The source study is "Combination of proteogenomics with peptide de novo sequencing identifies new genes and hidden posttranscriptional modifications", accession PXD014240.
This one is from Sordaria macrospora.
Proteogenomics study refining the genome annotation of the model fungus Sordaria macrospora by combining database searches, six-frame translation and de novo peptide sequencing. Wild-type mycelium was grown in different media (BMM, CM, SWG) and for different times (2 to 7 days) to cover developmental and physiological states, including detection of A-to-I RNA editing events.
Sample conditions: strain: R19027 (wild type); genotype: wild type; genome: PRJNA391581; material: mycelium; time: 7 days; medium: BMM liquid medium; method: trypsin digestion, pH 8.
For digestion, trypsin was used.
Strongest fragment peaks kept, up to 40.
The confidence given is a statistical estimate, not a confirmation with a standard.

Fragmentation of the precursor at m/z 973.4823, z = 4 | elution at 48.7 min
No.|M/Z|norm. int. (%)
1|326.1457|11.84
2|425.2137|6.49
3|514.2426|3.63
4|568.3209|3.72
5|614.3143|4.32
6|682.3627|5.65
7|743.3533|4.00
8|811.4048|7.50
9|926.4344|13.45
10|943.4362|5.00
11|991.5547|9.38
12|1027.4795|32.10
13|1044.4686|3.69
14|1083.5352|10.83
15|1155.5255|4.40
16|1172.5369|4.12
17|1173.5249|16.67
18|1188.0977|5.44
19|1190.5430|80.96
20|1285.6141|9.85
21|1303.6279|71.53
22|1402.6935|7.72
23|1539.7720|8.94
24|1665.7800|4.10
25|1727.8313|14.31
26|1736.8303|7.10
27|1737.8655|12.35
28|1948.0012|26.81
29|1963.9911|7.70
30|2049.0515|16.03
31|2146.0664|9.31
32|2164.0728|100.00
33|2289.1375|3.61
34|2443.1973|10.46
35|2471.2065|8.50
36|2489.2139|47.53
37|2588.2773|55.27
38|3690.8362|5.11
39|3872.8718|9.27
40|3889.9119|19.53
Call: AEVKADEAETEPLRPTPITDPNNVIYTDENGVQHK
Confidence: 0.99
Modified residues: none
Formula: C167H264N46O61
Theoretical neutral mass: 3889.8970 Da
Share of listed intensity explained: 88%
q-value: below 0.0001
Order not shown by the fragments: A1-E2, V3-D6, A8-E9, T10-E11, P12-R14, P15-T16, P17-I18, P21-N22, G31-K35
Annotated peaks:
internal-PNN	326.1457
internal-PNNV	425.2137
y9^2	514.2426
y5	568.3209
b6	614.3143
y6	682.3627
b7	743.3533
y7	811.4048
y8	926.4344
b9	943.4362
y9	1027.4795
b11-H2O	1155.5255
y10-H2O	1172.5369
b11	1173.5249
b22^2	1188.0977
y10	1190.5430
y11-H2O	1285.6141
y11	1303.6279
y12	1402.6935
b14	1539.7720
y15	1727.8313
b16	1737.8655
b18	1948.0012
b19	2049.0515
b20-H2O	2146.0664
b20	2164.0728
b23-H2O	2471.2065
b23	2489.2139
b24	2588.2773
y33	3690.8362